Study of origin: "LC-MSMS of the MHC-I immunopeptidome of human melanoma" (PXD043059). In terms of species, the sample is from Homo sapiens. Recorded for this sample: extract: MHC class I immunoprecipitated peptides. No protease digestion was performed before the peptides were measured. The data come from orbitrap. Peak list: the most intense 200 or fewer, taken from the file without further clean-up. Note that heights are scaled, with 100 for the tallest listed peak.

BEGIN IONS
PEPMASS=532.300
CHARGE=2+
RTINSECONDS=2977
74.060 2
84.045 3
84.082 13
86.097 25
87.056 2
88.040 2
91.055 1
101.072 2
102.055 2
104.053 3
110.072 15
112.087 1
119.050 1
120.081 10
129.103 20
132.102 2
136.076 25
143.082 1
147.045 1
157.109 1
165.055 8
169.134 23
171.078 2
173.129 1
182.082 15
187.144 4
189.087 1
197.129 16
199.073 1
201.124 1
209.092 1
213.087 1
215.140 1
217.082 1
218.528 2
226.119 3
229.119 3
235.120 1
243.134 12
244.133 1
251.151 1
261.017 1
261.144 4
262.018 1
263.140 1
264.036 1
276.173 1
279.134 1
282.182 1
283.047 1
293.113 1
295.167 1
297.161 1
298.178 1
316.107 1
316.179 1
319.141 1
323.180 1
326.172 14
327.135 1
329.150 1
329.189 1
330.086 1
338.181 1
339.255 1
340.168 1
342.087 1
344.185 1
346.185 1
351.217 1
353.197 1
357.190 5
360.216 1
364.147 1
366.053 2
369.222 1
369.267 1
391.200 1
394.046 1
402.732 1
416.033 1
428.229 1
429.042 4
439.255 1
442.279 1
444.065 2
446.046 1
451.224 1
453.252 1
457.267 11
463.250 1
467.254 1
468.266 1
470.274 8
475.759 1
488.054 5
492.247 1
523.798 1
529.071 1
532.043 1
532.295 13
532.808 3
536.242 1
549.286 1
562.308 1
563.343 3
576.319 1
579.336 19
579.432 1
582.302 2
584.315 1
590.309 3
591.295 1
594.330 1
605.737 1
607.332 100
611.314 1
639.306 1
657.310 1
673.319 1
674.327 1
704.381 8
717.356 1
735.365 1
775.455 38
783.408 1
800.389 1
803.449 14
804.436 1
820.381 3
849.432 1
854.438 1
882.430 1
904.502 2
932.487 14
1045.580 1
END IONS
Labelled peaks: immonium E-H2O at 84.045, immonium L/I at 86.097, immonium E at 102.055, immonium H at 110.072, immonium R-NH3 at 112.087, y1 at 132.102, internal PV-CO at 169.134, internal PV at 197.129, internal VE-CO at 201.124, internal VE at 229.119, internal HP at 235.120, y2-H2O at 243.134, internal LH at 251.151, y2 at 261.144, b5-H2O++ at 295.167, internal PVE at 326.172, a3 at 329.189, b6-NH3++ at 344.185, b3 at 357.190, y3 at 360.216, y4-H2O at 439.255, a4 at 442.279, b4-NH3 at 453.252, y4 at 457.267, b4 at 470.274, precursor++ at 532.295, y5-H2O at 576.319, a5 at 579.336, b5-NH3 at 590.309, y5 at 594.330, b5 at 607.332, b6 at 704.381, a7 at 775.455, b7 at 803.449, a8 at 904.502, b8 at 932.487
Shortlist:
  RAELHPVEL, secure, 99%
Formula: C47H78N14O14
Monoisotopic mass: 1062.5822 Da
Share of listed intensity explained: 66%
Bonds covered: 6 of 8
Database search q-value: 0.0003
Protein: Protein PRRC2A (PRRC2A, P48634)
Protein positions: 2047-2055
Taxon: Homo sapiens
Precursor neutral mass: 1062.585 Da